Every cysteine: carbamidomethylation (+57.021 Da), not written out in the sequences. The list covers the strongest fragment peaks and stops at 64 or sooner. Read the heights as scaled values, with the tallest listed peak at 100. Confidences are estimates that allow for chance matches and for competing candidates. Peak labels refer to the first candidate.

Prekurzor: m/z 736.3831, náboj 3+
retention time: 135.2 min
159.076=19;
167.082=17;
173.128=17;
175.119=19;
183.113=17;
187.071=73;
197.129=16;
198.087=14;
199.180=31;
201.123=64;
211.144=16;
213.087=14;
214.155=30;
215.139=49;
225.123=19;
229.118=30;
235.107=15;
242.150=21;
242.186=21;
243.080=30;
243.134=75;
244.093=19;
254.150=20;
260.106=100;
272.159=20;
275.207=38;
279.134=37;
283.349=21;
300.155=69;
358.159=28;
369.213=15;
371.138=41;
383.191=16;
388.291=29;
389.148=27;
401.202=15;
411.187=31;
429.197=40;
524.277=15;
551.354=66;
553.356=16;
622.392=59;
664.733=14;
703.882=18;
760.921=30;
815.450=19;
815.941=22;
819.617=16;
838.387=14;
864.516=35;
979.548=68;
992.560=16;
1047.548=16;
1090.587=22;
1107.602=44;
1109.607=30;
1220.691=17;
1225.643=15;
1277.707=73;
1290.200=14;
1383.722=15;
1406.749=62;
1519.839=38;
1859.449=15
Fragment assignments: 275.207 [y(2)], 388.291 [y(3)], 551.354 [y(4)], 622.392 [y(5)], 864.516 [y(7)], 979.548 [y(8)], 1107.602 [y(9)], 1220.691 [y(10)], 1277.707 [y(11)], 1406.749 [y(12)], 703.882 [y(12)(2+)], 1519.839 [y(13)], 187.071 [b(2)], 300.155 [b(3)], 429.197 [b(4)], 815.450 [y(14)-18(2+)], 815.941 [y(14)-17(2+)], 411.187 [b(4)-18], 159.076 [a(2)], 272.159 [a(3)], 401.202 [a(4)], 201.123 [internal-DL-28], 214.155 [internal-QI-28], 215.139 [internal-LE-28], 225.123 [internal-LE-18], 229.118 [internal-DL], 235.107 [internal-AY], 242.150 [internal-QI], 242.186 [internal-LK], 243.134 [internal-LE], 244.093 [internal-QD], 260.106 [internal-MQ], 358.159 [internal-DLE], 371.138 [internal-EMQ-18], 389.148 [internal-EMQ]
Rank 1: ADLEMQIEGLQDELAYLKK (99%)
Mods: none | Molecular formula: C97H159N23O33S | Precursor error: +3.8 ppm | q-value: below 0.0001 | Observed mass: 2206.127 Da | Order not shown by the fragments: A1-D2, M5-Q6, E13-L14

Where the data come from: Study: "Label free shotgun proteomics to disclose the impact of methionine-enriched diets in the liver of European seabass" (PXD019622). The sample analysed here came from Dicentrarchus labrax. The sample: material: liver; time: 85 days of feeding. The digestion used trypsin. Data were collected on Q Exactive.